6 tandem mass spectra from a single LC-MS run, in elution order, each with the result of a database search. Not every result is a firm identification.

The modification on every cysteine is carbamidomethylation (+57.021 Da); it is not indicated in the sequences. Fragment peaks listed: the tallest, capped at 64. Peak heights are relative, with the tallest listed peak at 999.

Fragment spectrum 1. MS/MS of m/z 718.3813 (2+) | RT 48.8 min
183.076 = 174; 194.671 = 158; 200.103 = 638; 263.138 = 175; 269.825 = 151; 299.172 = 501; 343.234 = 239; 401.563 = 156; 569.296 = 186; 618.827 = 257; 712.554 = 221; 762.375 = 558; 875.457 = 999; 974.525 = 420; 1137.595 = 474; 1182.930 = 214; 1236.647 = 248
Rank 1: AQVYVLSKEEGGR - 0.90
Intensity explained: 80%
Taxon: Aquifex aeolicus
Matched peaks:
- b2-NH3, 183.076
- b2, 200.103
- internal VY, 263.138
- b3, 299.172
- y10^2+, 569.296
- y11^2+, 618.827
- y7, 762.375
- y8, 875.457
- y9, 974.525
- y10, 1137.595
- y11, 1236.647

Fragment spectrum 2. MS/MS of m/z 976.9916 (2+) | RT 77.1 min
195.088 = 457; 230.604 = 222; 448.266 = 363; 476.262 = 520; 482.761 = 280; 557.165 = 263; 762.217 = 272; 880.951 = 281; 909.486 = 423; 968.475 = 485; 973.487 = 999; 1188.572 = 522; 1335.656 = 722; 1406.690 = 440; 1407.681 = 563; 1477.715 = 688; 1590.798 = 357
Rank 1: HGPAIAAFTNPTVNSYHR - 0.90
Intensity explained: 71%
Taxon: Aquifex aeolicus
Matched peaks:
- b2, 195.088
- a5, 448.266
- b5, 476.262
- prec-NH3^2+, 968.475
- y8, 973.487
- y10, 1188.572
- y11, 1335.656
- y12, 1406.690
- y13, 1477.715
- y14, 1590.798

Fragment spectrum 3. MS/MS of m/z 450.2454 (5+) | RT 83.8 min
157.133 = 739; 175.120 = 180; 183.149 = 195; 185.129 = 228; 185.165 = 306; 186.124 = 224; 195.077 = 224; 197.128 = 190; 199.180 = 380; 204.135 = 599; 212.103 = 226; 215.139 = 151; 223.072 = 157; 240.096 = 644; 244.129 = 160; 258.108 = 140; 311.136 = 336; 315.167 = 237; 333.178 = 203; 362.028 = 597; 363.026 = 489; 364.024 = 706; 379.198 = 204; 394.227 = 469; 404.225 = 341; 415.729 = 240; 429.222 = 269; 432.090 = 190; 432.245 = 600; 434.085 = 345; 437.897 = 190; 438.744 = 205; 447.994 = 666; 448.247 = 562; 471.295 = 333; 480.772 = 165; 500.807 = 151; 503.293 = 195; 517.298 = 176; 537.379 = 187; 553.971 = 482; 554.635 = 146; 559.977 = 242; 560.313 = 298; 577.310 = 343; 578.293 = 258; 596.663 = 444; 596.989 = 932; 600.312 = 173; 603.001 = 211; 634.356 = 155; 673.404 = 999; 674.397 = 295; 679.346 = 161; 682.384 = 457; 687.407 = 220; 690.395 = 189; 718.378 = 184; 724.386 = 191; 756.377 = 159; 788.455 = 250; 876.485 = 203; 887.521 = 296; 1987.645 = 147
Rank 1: EQALQEGKPEHIVDKIVEGK - 0.90
Intensity explained: 23%
Taxon: Aquifex aeolicus
Matched peaks:
- y2-H2O, 186.124
- y2, 204.135
- b2-H2O, 240.096
- b2, 258.108
- b3-H2O, 311.136
- y3-H2O, 315.167
- y3, 333.178
- y4, 432.245
- y9^2+, 500.807
- y15^3+, 559.977
- y15^3+ iso1, 560.313
- y12^2+, 682.384
- y7, 788.455
- y8, 887.521

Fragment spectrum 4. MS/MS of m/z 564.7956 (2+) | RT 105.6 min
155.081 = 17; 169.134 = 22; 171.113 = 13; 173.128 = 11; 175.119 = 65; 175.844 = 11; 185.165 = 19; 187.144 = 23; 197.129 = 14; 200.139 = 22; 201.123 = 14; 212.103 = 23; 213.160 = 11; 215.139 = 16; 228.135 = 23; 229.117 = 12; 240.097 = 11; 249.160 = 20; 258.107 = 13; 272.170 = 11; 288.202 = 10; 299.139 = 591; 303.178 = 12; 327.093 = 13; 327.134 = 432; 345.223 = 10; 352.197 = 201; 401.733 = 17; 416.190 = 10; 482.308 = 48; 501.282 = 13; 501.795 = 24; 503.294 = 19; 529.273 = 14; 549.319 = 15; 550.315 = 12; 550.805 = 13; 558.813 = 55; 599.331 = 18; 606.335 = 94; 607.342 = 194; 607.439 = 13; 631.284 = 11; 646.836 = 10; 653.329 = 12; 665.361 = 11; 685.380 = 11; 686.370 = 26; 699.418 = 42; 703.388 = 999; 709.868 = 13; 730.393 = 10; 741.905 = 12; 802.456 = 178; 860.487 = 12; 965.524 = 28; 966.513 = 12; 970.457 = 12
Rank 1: YYVPGGFGIR - 0.99
Intensity explained: 77%
Taxon: Aquifex aeolicus
Matched peaks:
- internal PG, 155.081
- internal VP-CO, 169.134
- internal GI, 171.113
- y1, 175.119
- internal VP, 197.129
- internal PGG, 212.103
- y2, 288.202
- a2, 299.139
- b2, 327.134
- y3, 345.223
- y7^2+, 352.197
- y8^2+, 401.733
- internal PGGFG, 416.190
- internal PGGFGI, 529.273
- y5, 549.319
- y6, 606.335
- y7, 703.388
- y8, 802.456
- y9, 965.524

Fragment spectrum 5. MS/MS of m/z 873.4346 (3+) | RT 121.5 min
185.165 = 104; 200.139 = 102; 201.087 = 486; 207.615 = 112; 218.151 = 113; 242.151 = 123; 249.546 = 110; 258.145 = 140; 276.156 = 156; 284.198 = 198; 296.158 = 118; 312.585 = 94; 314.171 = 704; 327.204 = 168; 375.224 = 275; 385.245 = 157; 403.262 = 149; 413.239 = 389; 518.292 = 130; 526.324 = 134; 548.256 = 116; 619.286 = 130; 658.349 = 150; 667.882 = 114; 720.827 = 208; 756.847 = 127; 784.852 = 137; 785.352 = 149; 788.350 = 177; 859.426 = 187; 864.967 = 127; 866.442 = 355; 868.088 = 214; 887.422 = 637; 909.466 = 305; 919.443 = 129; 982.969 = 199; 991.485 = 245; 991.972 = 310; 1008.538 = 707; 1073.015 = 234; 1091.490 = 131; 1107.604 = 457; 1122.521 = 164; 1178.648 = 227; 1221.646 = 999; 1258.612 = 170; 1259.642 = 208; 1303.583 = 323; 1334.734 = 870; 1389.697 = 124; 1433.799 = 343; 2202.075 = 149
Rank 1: GRECVWVPGFDHAGIATQYVVEK - 0.90
Intensity explained: 35%
Taxon: Aquifex aeolicus
Matched peaks:
- internal AGI, 242.151
- y2-H2O, 258.145
- y2, 276.156
- y3, 375.224
- y12^2+, 658.349
- b12^2+, 720.827
- b14^2+, 784.852
- b14^2+ iso1, 785.352
- b6, 788.350
- a7, 859.426
- y16^2+, 866.442
- b7, 887.422
- b18-NH3^2+, 982.969
- b18^2+, 991.485
- b19^2+, 1073.015
- y10, 1107.604
- b20^2+, 1122.521
- y11, 1178.648
- b11, 1303.583
Probably mixed in: EAIVINVVYDIDKQK [z=2] - b2 201.087, b3 314.171, b4 413.239, y4 518.292, b5 526.324, y7 909.466, y8 1008.538, y10 1221.646, y11 1334.734, y12 1433.799

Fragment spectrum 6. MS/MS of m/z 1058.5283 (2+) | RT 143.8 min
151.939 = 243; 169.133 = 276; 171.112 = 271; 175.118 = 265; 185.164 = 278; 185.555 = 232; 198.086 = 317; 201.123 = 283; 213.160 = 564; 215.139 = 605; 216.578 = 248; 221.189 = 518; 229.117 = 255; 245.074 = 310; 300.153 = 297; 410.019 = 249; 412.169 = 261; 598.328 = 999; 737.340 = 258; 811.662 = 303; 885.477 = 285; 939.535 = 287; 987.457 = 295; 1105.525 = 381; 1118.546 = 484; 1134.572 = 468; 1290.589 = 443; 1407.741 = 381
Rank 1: LEGRDYEVRDGDIIYFR - 0.45
Matched peaks:
- y1, 175.118
- a2, 215.139
- b3, 300.153
- y4, 598.328
- b9, 1118.546
- b11, 1290.589

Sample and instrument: The biological material was derived from Aquifex aeolicus. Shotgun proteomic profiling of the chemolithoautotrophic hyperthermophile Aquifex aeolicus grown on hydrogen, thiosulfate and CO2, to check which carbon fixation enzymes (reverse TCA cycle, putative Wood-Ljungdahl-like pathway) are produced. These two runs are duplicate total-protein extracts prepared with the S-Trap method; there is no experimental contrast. Experimental condition: strain: VF5; material: cells; medium: SME mineral medium with H2/CO2 and thiosulfate; time: late exponential phase; extract: soluble fraction. Protein digestion was performed with trypsin. Note that the data were acquired on Q Exactive with HCD fragmentation.